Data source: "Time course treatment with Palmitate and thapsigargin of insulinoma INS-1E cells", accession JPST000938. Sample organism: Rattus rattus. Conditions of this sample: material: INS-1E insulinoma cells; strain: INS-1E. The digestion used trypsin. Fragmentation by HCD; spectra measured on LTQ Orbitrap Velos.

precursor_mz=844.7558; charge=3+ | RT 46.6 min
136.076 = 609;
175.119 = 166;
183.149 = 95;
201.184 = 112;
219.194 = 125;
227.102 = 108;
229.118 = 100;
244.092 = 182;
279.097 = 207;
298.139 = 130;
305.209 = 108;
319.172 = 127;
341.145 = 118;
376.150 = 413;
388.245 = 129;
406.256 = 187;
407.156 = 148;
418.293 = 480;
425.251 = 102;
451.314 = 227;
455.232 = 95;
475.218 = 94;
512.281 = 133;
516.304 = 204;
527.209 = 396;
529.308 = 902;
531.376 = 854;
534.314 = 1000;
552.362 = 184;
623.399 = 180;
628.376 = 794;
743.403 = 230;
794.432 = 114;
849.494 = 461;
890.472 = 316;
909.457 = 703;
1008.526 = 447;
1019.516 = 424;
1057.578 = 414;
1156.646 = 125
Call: [+304.2054]-TQPYDVYDQVEFDVPIGSR
Estimated confidence: almost certain, 99%
Monoisotopic mass: 2531.2487 Da
Error: -1.2 ppm
Matched intensity: 64%
Backbone bonds with an ion: 12 of 18
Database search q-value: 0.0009
Measured neutral mass: 2531.246 Da
Order not shown by the fragments: P3-Y4, Y7-V10, P15-I16, G17-S18
Fragment ions: 534.31 is b_2+ | 529.31 is y_5+ | 628.38 is y_6+ | 909.46 is b_5+ | 136.08 is immonium Y | 1008.53 is b_6+ | 1019.52 is y_9+ | 376.15 is int. PYD | 890.47 is y_8+ | 743.40 is y_7+ | 279.10 is int. YD | 516.30 is b_2-H2O+ | 406.26 is b_1+ | 244.09 is int. DQ | 175.12 is y_1+ | 407.16 is int. YDQ | 512.28 is y_5-NH3+ | 319.17 is y_3+ | 794.43 is b_4+ | 305.21 is cleaved tag | 229.12 is int. VE | 475.22 is int. PYDV